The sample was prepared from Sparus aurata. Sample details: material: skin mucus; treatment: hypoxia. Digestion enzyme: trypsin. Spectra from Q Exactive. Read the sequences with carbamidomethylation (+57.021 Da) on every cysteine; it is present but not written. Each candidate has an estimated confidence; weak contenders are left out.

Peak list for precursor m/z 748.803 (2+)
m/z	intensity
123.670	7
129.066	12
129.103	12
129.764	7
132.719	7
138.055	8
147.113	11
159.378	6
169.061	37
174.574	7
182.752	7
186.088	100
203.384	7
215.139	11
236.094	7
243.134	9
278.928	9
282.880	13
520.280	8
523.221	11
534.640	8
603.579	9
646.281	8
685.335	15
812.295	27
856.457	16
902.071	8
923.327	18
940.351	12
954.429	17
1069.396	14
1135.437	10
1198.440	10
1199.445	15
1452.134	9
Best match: GQIEEQCENM[+15.9949]DK
Match confidence: near certain, 99%
Calculated monoisotopic mass: 1495.5919 Da; Intensity explained: 55%; Cleavages seen: 7 of 11; Species: Sparus aurata; Observed mass: 1495.591 Da; Order not fixed by the main ion series: G1-Q2, C7-E8, N9-D11
Annotated peaks:
y1-18: 129.10
y1: 147.11
b2-17: 169.06
b2: 186.09
IE-28 internal: 215.14
IE internal: 243.13
y4: 523.22
y6: 812.30
y7-17: 923.33
y7: 940.35
y8: 1069.40
y9: 1198.44